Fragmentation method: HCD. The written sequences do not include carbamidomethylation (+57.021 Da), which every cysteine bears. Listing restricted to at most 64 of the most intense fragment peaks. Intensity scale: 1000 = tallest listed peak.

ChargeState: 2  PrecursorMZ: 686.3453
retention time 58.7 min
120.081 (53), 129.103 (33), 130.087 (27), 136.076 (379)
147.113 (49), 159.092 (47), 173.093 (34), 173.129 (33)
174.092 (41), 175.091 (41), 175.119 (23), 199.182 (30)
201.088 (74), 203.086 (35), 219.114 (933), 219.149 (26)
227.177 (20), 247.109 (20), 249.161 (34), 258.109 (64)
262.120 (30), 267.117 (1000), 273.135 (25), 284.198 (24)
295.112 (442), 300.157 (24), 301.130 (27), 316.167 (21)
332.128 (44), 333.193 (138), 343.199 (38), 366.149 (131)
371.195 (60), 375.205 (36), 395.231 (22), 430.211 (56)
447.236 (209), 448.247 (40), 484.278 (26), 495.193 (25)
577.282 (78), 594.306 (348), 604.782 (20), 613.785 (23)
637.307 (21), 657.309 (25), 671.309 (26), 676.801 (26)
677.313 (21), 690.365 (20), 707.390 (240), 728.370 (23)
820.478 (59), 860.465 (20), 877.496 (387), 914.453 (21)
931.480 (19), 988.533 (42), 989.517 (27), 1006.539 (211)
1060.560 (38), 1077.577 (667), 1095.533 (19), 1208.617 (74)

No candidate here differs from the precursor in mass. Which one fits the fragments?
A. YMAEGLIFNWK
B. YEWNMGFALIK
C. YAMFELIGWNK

Candidate A: YMAEGLIFNWK.

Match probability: 0.99
Annotated peaks:
mz,ion
267.117,a2
1077.577,y9
295.112,b2
877.496,y7
136.076,Imm-Y
594.306,y4
707.390,y5
1006.539,y8
447.236,y3
333.193,y2
366.149,b3
577.282,y4-NH3
1208.617,y10
201.088,int AE
258.109,int AEG
371.195,int AEGL
820.478,y6
430.211,y3-NH3
120.081,Imm-F
147.113,y1
159.092,Imm-W
332.128,int MAE
988.533,y8-H2O
175.091,int MA-CO
1060.560,y9-NH3
375.205,int IFN
203.086,int MA
173.093,int AE-CO
129.103,y1-H2O
199.182,int LI-CO
262.120,int FN
989.517,y8-NH3
301.130,int NW
130.087,y1-NH3
495.193,b4
273.135,int NW-CO
300.157,int EGL
284.198,int GLI
316.167,y2-NH3
690.365,y5-NH3
860.465,y7-NH3
227.177,int LI